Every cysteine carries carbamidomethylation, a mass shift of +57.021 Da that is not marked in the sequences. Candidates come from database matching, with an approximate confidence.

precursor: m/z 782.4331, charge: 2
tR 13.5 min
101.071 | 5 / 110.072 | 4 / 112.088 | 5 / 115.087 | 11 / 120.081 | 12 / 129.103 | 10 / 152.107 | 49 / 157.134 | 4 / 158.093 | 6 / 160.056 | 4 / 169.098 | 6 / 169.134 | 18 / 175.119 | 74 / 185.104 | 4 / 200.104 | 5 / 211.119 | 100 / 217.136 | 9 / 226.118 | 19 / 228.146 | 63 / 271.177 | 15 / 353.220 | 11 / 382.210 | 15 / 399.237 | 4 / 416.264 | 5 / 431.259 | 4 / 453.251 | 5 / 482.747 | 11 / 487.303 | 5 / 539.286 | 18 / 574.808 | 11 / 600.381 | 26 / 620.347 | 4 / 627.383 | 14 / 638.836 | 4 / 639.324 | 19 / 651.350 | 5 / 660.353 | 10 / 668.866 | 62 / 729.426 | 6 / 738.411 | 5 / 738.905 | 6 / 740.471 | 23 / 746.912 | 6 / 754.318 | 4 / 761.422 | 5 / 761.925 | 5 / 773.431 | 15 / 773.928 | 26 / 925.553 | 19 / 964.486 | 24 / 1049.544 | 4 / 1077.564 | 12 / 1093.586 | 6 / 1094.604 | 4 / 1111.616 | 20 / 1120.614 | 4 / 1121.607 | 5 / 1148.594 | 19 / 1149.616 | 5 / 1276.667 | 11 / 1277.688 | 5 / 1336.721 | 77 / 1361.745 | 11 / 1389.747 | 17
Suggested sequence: ARPQGEK[Crotonyl]ELAQLR
Posterior probability: 0.99
Theoretical neutral mass: 1562.8529 Da
Precursor error: -0.8 ppm
Peaks accounted for:
101.071 → Imm-Q
112.088 → Imm-R-NH3
158.093 → y1-NH3
175.119 → y1
200.104 → int(AQ)
211.119 → b2-NH3
226.118 → int(PQ)
228.146 → b2
271.177 → y2-NH3
399.237 → y3-NH3
416.264 → y3
453.251 → b4
482.747 → b8(2+)
487.303 → y4
539.286 → b9(2+)
574.808 → b10(2+)
600.381 → y5
620.347 → y10(2+)
638.836 → b11(2+)
639.324 → b6
660.353 → y11-NH3(2+)
668.866 → y11(2+)
729.426 → y6
738.411 → y12-NH3(2+)
746.912 → y12(2+)
773.431 → parent-H2O(2+)
773.928 → parent-NH3(2+)
925.553 → y7
964.486 → b8
1077.564 → b9
1093.586 → y9-H2O
1094.604 → y9-NH3
1111.616 → y9
1120.614 → a10
1148.594 → b10
1276.667 → b11
1336.721 → y11
1389.747 → b12

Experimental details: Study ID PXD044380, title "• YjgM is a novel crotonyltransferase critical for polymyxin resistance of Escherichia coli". Organism: Escherichia coli. The sample: material: whole-cell protein; genotype: wild type; extract: crotonyl-lysine peptide enrichment. The enzyme used for digestion was trypsin. Instrument = Q Exactive; fragmentation = HCD.